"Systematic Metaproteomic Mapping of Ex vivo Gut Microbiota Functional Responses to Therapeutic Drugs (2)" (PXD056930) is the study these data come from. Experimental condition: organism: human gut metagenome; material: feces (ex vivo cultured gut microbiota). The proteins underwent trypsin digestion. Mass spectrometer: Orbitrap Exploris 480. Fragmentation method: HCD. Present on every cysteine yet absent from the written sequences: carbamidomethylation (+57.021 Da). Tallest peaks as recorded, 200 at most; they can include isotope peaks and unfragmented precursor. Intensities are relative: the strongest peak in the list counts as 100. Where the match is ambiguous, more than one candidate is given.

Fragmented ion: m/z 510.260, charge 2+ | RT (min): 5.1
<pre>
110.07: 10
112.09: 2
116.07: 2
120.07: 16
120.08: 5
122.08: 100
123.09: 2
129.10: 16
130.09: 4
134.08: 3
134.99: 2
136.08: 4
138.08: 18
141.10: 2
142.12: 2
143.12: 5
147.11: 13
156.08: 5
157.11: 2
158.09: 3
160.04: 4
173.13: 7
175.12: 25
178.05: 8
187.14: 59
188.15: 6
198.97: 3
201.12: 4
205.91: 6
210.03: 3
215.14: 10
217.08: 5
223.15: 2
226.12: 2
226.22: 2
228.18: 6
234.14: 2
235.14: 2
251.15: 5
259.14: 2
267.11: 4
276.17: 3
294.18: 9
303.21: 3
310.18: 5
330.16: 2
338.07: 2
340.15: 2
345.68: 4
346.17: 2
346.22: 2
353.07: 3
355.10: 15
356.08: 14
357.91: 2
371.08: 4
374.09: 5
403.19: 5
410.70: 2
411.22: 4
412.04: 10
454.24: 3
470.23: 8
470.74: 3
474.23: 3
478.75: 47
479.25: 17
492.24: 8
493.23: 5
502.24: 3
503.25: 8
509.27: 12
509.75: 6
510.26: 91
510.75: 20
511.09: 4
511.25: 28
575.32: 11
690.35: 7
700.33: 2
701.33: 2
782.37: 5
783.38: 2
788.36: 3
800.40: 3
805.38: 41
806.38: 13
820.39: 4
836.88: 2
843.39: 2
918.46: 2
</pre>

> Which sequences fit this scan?
TLDDSANKR (confident)

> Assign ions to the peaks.
R-NH3 immonium	112.09
y1-H2O	157.11
y1-NH3	158.09
y1	175.12
a2	187.14
a2 M+1	188.15
b2	215.14
y2	303.21
b3	330.16
y6^2+	345.68
y7^2+	403.19
y5	575.32
y6	690.35
y7-NH3	788.36
y7	805.38
y7 M+1	806.38
y8	918.46

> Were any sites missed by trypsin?
Missed after K8; count 1.